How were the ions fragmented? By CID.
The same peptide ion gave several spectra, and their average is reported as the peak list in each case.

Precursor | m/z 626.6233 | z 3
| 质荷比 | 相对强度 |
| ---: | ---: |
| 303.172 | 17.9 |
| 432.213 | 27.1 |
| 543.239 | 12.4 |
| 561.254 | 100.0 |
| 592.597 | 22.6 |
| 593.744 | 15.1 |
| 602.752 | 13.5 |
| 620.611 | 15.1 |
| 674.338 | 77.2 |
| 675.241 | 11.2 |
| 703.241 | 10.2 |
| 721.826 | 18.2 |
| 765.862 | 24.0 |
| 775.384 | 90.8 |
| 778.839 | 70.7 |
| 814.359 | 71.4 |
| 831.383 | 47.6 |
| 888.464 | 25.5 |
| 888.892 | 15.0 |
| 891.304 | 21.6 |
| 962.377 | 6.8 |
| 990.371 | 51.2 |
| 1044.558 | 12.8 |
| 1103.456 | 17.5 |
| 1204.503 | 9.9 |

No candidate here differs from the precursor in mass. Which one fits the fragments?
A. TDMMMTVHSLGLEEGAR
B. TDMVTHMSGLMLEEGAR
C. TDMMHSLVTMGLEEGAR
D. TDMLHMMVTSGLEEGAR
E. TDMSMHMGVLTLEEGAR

E, which is TDMSMHMGVLTLEEGAR. For the b and y ions, the match counts are 9 for A, 9 for B, 10 for C, 9 for D and 16 for E.

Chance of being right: 99%
Fragment matches:
303.172 → y3
432.213 → y4
543.239 → y5-H2O
561.254 → y5
593.744 → b11-H2O 2+
602.752 → b11 2+
620.611 → p-H2O 3+
674.338 → y6
675.241 → a6
703.241 → b6
765.862 → y14 2+
775.384 → y7
831.383 → y15 2+
888.464 → y8
888.892 → y16 2+
891.304 → b8
962.377 → a9
990.371 → b9
1044.558 → y10
1103.456 → b10
1204.503 → b11